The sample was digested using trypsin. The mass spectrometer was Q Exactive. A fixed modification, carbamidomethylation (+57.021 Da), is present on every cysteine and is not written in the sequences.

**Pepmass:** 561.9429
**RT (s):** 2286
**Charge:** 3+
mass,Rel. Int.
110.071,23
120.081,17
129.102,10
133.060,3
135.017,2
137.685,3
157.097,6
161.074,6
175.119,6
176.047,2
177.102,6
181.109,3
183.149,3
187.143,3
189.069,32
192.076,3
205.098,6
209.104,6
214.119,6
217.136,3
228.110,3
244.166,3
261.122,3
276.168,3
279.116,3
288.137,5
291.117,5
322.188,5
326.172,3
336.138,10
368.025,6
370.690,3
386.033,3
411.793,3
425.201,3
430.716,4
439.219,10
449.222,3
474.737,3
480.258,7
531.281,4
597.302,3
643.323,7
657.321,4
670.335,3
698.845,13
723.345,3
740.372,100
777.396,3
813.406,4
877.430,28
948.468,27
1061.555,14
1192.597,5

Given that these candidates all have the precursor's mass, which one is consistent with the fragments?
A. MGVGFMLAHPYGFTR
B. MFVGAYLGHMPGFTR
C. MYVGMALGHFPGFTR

Candidate A, MGVGFMLAHPYGFTR. Match counts for b and y ions: 17 for A, 4 for B and 3 for C.

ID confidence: near certain
Marked peaks:
175.119 → y1
276.168 → y2
480.258 → y4
643.323 → y5
740.372 → y6
370.690 → y6++
877.430 → y7
439.219 → y7++
948.468 → y8
474.737 → y8++
1061.555 → y9
531.281 → y9++
1192.597 → y10
670.335 → y11++
698.845 → y12++
189.069 → b2
288.137 → b3
723.345 → y6-NH3
161.074 → a2
129.102 → GV-CO internal
157.097 → GV internal
177.102 → GF-CO internal
181.109 → AH-CO internal
205.098 → GF internal
209.104 → AH internal
214.119 → GVG internal
261.122 → PY internal
279.116 → FM internal
322.188 → LAH internal
336.138 → GFM internal
449.222 → GFML internal
110.071 → Imm-H
120.081 → Imm-F